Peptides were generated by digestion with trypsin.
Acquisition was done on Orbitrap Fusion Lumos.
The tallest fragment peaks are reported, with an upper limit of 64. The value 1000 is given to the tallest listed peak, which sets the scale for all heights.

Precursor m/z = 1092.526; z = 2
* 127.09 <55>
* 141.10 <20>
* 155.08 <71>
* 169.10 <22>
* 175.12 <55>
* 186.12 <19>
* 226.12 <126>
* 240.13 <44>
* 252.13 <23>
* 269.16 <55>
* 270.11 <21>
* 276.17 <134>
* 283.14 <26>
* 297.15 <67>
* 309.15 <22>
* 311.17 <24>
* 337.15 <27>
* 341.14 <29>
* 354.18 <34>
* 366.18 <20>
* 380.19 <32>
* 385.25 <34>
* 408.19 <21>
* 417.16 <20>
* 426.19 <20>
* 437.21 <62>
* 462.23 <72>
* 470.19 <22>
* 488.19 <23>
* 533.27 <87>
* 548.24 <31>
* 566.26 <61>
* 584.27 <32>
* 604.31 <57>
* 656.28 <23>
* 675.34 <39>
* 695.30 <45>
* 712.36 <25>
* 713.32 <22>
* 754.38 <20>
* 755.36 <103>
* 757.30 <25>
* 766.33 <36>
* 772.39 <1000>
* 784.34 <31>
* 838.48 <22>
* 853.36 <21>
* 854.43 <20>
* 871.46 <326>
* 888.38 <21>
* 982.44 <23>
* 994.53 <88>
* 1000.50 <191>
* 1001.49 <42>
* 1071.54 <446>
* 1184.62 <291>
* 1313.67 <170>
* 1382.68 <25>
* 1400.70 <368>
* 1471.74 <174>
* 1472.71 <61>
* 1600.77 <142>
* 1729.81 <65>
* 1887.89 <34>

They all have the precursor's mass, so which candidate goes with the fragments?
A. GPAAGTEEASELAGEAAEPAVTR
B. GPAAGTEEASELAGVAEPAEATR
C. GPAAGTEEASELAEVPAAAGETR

C; GPAAGTEEASELAEVPAAAGETR. Ion matches (b and y): 18 for A, 18 for B and 23 for C.

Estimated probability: 0.99
Ions assigned: 772.39: y8, 1071.54: y11, 1400.70: y14, 871.46: y9, 1184.62: y12, 1000.50: y10, 1471.74: y15, 1313.67: y13, 1600.77: y16, 276.17: y2, 226.12: b3, 755.36: y8-NH3, 533.27: y5, 462.23: y4, 155.08: b2, 297.15: b4, 1729.81: y17, 437.21: b6-H2O, 566.26: b7-H2O, 604.31: y6, 269.16: a4, 127.09: a2, 175.12: y1, 695.30: b8-H2O, 240.13: int PAA, 675.34: y7, 766.33: b9-H2O, 354.18: b5, 1887.89: y19, 584.27: b7, 784.34: b9, 1382.68: y14-H2O, 311.17: int PAAA, 169.10: int PA, 853.36: b10-H2O, 754.38: y8-H2O, 141.10: int PA-CO, 417.16: int GTEE, 854.43: y9-NH3